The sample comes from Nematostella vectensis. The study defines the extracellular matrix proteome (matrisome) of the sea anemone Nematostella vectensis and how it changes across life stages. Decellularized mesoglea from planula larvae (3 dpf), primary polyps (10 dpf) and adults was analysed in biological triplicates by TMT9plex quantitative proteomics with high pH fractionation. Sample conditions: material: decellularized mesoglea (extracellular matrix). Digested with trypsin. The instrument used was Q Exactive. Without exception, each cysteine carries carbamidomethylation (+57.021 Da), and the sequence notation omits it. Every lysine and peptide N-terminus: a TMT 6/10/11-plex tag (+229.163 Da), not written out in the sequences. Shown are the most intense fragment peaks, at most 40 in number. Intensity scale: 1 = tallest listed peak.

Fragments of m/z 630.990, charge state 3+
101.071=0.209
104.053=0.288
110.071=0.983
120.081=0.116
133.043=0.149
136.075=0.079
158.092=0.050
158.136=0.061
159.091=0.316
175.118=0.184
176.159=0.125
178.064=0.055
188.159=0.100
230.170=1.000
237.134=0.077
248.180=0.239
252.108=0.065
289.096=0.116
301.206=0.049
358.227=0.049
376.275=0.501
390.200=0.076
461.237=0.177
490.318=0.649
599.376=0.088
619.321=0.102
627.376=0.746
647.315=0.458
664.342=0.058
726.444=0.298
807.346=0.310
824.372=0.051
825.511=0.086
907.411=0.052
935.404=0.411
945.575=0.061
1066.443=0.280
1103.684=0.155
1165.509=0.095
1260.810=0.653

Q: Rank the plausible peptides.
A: {"CAWCQMVVHNK": "99%"}

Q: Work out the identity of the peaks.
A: [(101.07, "imm. Q"), (104.05, "imm. M"), (110.07, "imm. H"), (133.04, "imm. C(cam)"), (159.09, "imm. W"), (230.17, "tag ion"), (237.13, "internal-VH"), (252.11, "internal-HN"), (289.10, "internal-CQ"), (376.28, "y1"), (390.20, "b1"), (461.24, "b2"), (490.32, "y2"), (619.32, "a3"), (627.38, "y3"), (647.32, "b3"), (726.44, "y4"), (807.35, "b4"), (825.51, "y5"), (907.41, "a5"), (935.40, "b5"), (1066.44, "b6"), (1165.51, "b7")]

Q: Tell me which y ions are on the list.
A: y1, y2, y3, y4 and y5.

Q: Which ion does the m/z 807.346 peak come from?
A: The peak at m/z 807.346 comes from b4, that is, the first 4 residues (CAWC), charge 1+.

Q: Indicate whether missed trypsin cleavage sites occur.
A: Count: 0.